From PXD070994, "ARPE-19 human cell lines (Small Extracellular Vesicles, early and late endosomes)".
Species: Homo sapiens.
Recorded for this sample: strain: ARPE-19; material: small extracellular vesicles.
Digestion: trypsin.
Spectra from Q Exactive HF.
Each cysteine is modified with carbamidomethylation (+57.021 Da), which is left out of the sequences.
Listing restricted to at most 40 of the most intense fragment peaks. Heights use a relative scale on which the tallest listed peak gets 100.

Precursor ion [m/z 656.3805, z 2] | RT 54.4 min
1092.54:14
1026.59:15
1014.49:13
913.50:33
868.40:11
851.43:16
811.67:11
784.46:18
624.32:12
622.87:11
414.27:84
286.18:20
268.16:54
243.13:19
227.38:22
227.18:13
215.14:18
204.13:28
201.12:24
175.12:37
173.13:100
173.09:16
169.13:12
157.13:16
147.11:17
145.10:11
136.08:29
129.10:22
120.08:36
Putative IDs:
#1 ATLLEEQLPLGK: 0.99
Modified residues: none; Calculated monoisotopic mass: 1310.7446 Da; Error: +1.4 ppm; Matched intensity: 50%; Backbone bonds with an ion: 7 of 11; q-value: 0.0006; Protein match: Programmed cell death 1 ligand 2 (PDCD1LG2, Q9BQ51); Position in protein: 73-84; Measured neutral mass: 1310.746 Da; Residues whose order the peaks leave open: A1-T2, E6-L8, P9-L10
Assigned peaks: y1 147.11 | y2 204.13 | y4 414.27 | y7 784.46 | y8 913.50 | y9 1026.59 | b2 173.09 | b3 286.18 | y1-H2O 129.10 | b3-H2O 268.16 | a2 145.10 | int TL 215.14 | int LL 227.18 | int LE 243.13